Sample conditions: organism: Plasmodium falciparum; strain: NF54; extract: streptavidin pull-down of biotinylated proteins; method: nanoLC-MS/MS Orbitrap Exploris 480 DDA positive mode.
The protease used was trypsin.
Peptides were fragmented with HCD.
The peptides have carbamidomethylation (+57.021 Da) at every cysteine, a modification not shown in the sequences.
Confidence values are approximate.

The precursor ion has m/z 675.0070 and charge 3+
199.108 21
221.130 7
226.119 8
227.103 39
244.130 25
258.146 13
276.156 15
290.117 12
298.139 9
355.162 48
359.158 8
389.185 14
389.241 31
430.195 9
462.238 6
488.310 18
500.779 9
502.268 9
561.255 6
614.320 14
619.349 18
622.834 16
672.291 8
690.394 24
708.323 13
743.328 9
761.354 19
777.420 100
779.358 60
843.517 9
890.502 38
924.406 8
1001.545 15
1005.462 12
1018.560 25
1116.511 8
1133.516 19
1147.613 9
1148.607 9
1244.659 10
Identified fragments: y(2) = 276.156, y(3) = 389.241, y(4) = 488.310, y(5) = 619.349, y(6) = 690.394, y(7) = 777.420, y(8) = 890.502, y(9) = 1018.560, y(10) = 1147.613, y(11) = 1244.659, y(11)²⁺ = 622.834, b(2) = 244.130, b(3) = 359.158, b(5) = 561.255, b(6) = 708.323, b(7) = 779.358, b(9) = 1005.462, b(10) = 1133.516, y(2)-H2O = 258.146, y(9)-NH3 = 1001.545, y(9)-H2O²⁺ = 500.779, y(11)-NH3²⁺ = 614.320, b(2)-H2O = 226.119, b(2)-NH3 = 227.103, b(7)-H2O = 761.354, b(8)-NH3²⁺ = 430.195, int SAM = 290.117, int APE = 298.139, int PEQ = 355.162, int SAMV = 389.185, y(10) isotope = 1148.607
Possible sequences:
* DKDTTFAPEQISAMVLEK, firm
Formula: C88H143N21O31S
Theoretical neutral mass: 2021.9980 Da
Intensity explained: 89%
Bond coverage: 14 of 17
Measured neutral mass: 2021.999 Da
Order not fixed by the main ion series: D1-K2, E17-K18